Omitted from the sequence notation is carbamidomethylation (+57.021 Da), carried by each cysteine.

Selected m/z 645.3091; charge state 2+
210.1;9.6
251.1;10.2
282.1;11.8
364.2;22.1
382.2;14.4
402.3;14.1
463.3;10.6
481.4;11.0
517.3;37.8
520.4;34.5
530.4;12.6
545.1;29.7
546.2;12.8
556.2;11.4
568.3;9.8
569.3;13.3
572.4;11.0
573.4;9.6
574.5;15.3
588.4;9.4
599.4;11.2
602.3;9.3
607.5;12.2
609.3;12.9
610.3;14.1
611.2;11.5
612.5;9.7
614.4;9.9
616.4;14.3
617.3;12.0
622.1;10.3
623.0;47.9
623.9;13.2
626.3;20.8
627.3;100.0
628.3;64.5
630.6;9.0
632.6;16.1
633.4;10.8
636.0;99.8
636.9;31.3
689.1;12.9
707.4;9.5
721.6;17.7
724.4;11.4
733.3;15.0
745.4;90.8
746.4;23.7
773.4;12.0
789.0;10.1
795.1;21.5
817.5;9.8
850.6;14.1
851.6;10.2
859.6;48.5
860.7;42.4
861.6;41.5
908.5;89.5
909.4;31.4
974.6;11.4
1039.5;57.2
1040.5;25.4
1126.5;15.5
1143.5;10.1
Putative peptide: YSMYVEDGVVK 0.99
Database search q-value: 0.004; Protein match: Glutaredoxin-dependent peroxiredoxin (CHLRE_01g014350v5, A8HPG8); Protein positions: 161-171; Measured neutral mass: 1288.604 Da; Residues whose order the peaks leave open: V5-E6, G8-V10
Interpreted peaks: 251.1 b2, 364.2 b3-H2O or y7-H2O++, 382.2 b3, 402.3 y4, 517.3 y5, 520.4 y9++, 545.1 b4, 546.2 b4 isotope, 626.3 b5-H2O, 636.0 parent-H2O++, 745.4 y7, 746.4 y7 isotope, 773.4 b6, 908.5 y8, 909.4 y8 isotope, 1039.5 y9, 1040.5 y9 isotope, 1126.5 y10, 1143.5 b10

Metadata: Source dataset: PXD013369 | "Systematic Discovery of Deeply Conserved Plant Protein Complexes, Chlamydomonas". Source species: Chlamydomonas reinhardtii. Native lysis (liquid N2 grinding, freeze-thaw, NP40 buffer, sonication) or CelLytic PN nuclear extraction; SEC (BioSep-SEC-s4000) or mixed-bed ion exchange (PolyWAX-PolyWAX-PolyCAT); trypsin digestion (SP3 or in solution); C18 desalting; 75 min topspeed CID LC-MS/MS on Orbitrap Fusion or Fusion Lumos. Sample conditions: run type: fraction series; material: whole cells; fraction: 50. enzyme=trypsin. The experiment used CID for fragmentation. Expect fragment mass errors of up to 0.5 m/z.